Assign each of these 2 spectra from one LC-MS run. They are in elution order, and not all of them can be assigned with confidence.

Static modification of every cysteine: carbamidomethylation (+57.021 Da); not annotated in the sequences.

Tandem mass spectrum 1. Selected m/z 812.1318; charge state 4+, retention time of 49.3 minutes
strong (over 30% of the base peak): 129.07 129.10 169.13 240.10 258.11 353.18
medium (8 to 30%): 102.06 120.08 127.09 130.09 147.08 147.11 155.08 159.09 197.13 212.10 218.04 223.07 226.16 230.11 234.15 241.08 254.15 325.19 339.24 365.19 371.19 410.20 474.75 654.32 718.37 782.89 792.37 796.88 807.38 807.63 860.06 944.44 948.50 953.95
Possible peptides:
1) EQLGPVTQEFWDNLEKETEGLRQEMSK plus an aluminium ion in place of three protons (+23.958 Da), site not determined, probability 40%
Observed mass: 3244.498 Da
Peak identities: [(147.11, "y1"), (234.15, "y2"), (365.19, "y3"), (948.50, "y8"), (474.75, "y8(2+)"), (654.32, "y11(2+)"), (718.37, "y12(2+)"), (782.89, "y13(2+)"), (258.11, "b2"), (371.19, "b3"), (129.10, "y1-H2O"), (130.09, "y1-NH3"), (240.10, "b2-H2O"), (353.18, "b3-H2O"), (410.20, "b4-H2O"), (102.06, "a1"), (230.11, "a2"), (807.63, "precursor-H2O(4+)"), (127.09, "internal GP-CO"), (155.08, "internal GP"), (169.13, "internal PV-CO"), (197.13, "internal PV"), (254.15, "internal GPV"), (120.08, "immonium F"), (159.09, "immonium W")]

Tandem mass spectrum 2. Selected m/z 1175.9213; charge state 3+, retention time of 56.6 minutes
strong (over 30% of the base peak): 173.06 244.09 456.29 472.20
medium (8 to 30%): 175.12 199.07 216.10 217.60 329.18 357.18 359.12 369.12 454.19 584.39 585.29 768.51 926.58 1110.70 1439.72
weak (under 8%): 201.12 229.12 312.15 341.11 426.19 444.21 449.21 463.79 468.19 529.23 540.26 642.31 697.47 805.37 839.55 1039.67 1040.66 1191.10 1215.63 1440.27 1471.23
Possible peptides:
1) DGAIDLGYDLLM[Oxidation]TMAGMSGGPM[Dioxidation]GLAISAALKPALR, probability 10%
2) DGAIDLGYDLLM[Oxidation]TMAGM[Dioxidation]SGGPMGLAISAALKPALR, probability 10%
3) DGAIDLGYDLLM[Oxidation]TM[Dioxidation]AGMSGGPMGLAISAALKPALR, probability 5%
4) DGAIDLGYDLLMTMAGM[Dioxidation]SGGPM[Oxidation]GLAISAALKPALR, probability 5%
Observed mass: 3524.742 Da
Peak identities for the first candidate: [(175.12, "y1"), (456.29, "y4"), (584.39, "y5"), (697.47, "y6"), (768.51, "y7"), (839.55, "y8"), (926.58, "y9"), (463.79, "y9(2+)"), (1039.67, "y10"), (1110.70, "y11"), (1471.23, "y29(2+)"), (173.06, "b2"), (244.09, "b3"), (357.18, "b4"), (472.20, "b5"), (585.29, "b6"), (642.31, "b7"), (805.37, "b8"), (454.19, "b5-H2O"), (216.10, "a3"), (329.18, "a4"), (444.21, "a5"), (201.12, "internal IS"), (229.12, "internal ID"), (449.21, "internal DLGY")]

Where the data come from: Organism(s): Homo sapiens. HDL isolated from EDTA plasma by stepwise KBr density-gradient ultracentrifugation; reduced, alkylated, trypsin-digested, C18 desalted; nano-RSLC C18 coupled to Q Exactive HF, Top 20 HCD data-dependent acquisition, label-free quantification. Conditions of this sample: material: HDL from plasma; clinical group: hemodialysis, non-diabetic. The digesting enzyme was trypsin.